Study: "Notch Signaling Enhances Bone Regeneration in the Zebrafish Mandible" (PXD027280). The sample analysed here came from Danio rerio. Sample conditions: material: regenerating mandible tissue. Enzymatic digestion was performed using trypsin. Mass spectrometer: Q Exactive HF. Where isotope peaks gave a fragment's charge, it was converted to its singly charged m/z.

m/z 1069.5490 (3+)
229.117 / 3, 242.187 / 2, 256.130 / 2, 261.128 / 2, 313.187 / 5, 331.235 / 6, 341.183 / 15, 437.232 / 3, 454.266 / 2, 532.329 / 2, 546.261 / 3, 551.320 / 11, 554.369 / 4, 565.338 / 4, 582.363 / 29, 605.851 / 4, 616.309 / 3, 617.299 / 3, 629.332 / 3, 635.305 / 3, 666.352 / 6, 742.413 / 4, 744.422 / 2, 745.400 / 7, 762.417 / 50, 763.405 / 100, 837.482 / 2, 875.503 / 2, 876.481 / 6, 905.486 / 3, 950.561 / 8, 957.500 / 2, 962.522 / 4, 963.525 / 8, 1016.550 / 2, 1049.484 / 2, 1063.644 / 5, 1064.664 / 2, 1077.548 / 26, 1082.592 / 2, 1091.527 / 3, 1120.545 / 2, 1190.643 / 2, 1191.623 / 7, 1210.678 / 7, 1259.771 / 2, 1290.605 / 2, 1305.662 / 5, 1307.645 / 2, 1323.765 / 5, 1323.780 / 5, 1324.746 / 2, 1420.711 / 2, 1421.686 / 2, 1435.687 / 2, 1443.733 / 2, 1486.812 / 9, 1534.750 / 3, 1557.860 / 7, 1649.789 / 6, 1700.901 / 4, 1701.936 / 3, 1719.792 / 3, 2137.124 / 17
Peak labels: {"331.235": "y3 +LAK", "551.320": "y5 +GY", "762.417": "y7 +PN", "875.503": "y8 +I", "962.522": "y9 +S", "1077.548": "y10 +D", "1190.643": "y11 +I", "1305.662": "y12 +D", "1420.711": "y13 +N[Deamidated]", "1534.750": "y14 +N", "1649.789": "y15 +D", "242.187": "b2 +KL", "582.363": "b6", "837.482": "b9 +PAS", "950.561": "b10 +L", "1063.644": "b11 +L", "532.329": "b11 2+", "1210.678": "b12 +M[Oxidation]", "605.851": "b12 2+", "1323.765": "b13 +L", "1486.812": "b14 +Y", "1557.860": "b15 +A", "745.400": "y7-NH3", "1120.545": "y20-NH3 2+", "565.338": "b6-NH3", "1259.771": "b13-CH4SO", "554.369": "a6", "229.117": "int. DI", "256.130": "int. PAS", "261.128": "int. LM[Oxidation]", "341.183": "int. PSGV", "616.309": "int. PNGYLA", "629.332": "int. PASLLM[Oxidation]"}
Proposed sequence: KLPSGVPASLLM[Oxidation]LYADNN[Deamidated]DIDSIPNGYLAK
Estimated confidence: moderate, 75%
Also possible: KLPSGVPASLLM[Oxidation]LYADN[Deamidated]NDIDSIPNGYLAK, very weak, 15%; KLPSGVPASLLM[Oxidation]LYADNNDIDSIPN[Deamidated]GYLAK, very weak, 5%
Organism: Danio rerio